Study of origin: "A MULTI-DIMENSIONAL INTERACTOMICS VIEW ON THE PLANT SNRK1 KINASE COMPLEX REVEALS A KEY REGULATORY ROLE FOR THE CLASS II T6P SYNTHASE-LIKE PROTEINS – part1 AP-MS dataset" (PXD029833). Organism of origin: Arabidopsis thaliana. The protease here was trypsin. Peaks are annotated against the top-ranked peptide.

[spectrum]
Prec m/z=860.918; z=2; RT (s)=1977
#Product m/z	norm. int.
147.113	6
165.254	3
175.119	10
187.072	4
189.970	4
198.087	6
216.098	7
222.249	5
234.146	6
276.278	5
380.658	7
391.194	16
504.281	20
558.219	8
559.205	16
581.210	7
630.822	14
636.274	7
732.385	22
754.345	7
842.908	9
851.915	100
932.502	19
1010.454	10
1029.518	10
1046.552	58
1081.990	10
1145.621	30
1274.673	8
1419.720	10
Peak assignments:
* 175.119 = y1
* 391.194 = y3
* 504.281 = y4
* 732.385 = y6
* 932.502 = y8
* 1046.552 = y9
* 1145.621 = y10
* 1274.673 = y11
* 216.098 = b2
* 1029.518 = y9-NH3
* 198.087 = b2-H2O
* 558.219 = b6-H2O
* 559.205 = b6-NH3
* 851.915 = prec-H2O²⁺
* 187.072 = int GE
ID: QSSSGEVNSIEVLSER
Chance of being right: 0.99
Close rivals: nothing close
Chemical formula: C69H117N21O30
Calculated monoisotopic mass: 1719.8275 Da
Share of listed intensity explained: 76%
Bond coverage: 9 of 15
Order not shown by the fragments: Q1-S2, S3-G5, S9-I10, E11-V12, S14-E15